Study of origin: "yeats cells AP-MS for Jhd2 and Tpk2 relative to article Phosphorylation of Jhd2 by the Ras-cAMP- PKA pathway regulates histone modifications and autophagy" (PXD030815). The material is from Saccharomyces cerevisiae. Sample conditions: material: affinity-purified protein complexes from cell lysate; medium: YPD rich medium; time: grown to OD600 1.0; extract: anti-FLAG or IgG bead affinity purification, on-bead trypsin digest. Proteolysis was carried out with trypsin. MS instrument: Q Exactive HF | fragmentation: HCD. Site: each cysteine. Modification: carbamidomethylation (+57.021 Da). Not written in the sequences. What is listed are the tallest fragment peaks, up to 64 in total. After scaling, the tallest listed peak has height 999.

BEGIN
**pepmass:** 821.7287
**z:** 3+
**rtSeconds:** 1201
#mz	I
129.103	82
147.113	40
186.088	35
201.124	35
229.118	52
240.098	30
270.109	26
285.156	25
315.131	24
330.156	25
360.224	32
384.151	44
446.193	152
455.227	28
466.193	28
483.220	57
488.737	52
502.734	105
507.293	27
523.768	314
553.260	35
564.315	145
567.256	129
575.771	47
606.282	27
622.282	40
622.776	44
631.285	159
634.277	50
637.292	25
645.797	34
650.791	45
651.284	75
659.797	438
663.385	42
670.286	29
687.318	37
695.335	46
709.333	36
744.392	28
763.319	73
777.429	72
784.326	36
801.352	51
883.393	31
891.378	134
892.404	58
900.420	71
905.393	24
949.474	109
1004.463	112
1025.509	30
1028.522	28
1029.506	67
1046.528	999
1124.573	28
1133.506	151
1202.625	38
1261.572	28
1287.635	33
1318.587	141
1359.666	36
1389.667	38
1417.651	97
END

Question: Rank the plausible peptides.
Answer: VEMHHEQLEQGVPGDNVGFNVK
Match confidence: confident, 99%

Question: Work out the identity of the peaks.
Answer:
m/z 129.103: y1-H2O
m/z 147.113: y1
m/z 186.088: internal-QG
m/z 201.124: a2
m/z 229.118: b2
m/z 270.109: internal-PGD
m/z 285.156: internal-QGV
m/z 315.131: internal-EQG
m/z 360.224: y3
m/z 384.151: internal-PGDN
m/z 446.193: b7++
m/z 483.220: internal-PGDNV
m/z 502.734: b8++
m/z 507.293: y4
m/z 523.768: y10++
m/z 564.315: y5
m/z 567.256: b9++
m/z 606.282: a5
m/z 622.282: b10-H2O++
m/z 622.776: b10-NH3++
m/z 631.285: b10++
m/z 634.277: b5
m/z 650.791: b11-H2O++
m/z 651.284: b11-NH3++
m/z 659.797: b11++
m/z 663.385: y6
m/z 709.333: b12++
m/z 763.319: b6
m/z 777.429: y7
m/z 891.378: b7
m/z 949.474: y9
m/z 1004.463: b8
m/z 1028.522: y10-H2O
m/z 1029.506: y10-NH3
m/z 1046.528: y10
m/z 1133.506: b9
m/z 1202.625: y12
m/z 1261.572: b10
m/z 1318.587: b11
m/z 1389.667: a12
m/z 1417.651: b12